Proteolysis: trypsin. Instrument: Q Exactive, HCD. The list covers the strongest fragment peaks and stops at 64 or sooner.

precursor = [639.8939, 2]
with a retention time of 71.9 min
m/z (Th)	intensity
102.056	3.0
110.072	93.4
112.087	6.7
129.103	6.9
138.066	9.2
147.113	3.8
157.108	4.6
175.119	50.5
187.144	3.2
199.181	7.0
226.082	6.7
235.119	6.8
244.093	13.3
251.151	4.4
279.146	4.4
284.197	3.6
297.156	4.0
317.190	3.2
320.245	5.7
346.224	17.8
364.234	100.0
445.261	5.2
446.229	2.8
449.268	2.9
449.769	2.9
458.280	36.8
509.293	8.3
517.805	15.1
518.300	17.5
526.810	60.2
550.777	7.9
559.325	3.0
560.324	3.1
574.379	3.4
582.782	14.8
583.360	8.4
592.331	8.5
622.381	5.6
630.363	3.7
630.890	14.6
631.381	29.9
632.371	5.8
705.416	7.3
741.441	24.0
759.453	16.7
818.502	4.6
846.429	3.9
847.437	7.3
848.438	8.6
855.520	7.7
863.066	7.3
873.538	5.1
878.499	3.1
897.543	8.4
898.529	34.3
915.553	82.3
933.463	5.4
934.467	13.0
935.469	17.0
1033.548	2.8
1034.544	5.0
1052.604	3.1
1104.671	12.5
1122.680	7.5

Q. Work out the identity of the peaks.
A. y1 +R = 175.119 | y4 +GGR = 445.261 | y5 +F = 592.331 | y6 +L = 705.416 | y7 +I = 818.502 | y8 +P = 915.553 | y8^2+ = 458.280 | y9 +H = 1052.604 | y9^2+ = 526.810 | b3 +LLH = 364.234 | b10 = 1104.671 | y1-18 = 157.108 | y8-17 = 898.529 | y8-17^2+ = 449.769 | y9-17^2+ = 518.300 | b3-18 = 346.224 | b8-18 = 873.538 | a2 = 199.181 | precursor-18^2+ = 630.890 | precursor-17^2+ = 631.381 | internal HP = 235.119 | internal LH = 251.151 | Imm-H = 110.072 | Imm-R-17 = 112.087

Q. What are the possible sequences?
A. LLHPILFGGRR
Match probability: 99%
Other contenders: none

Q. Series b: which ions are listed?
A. b3 and b10.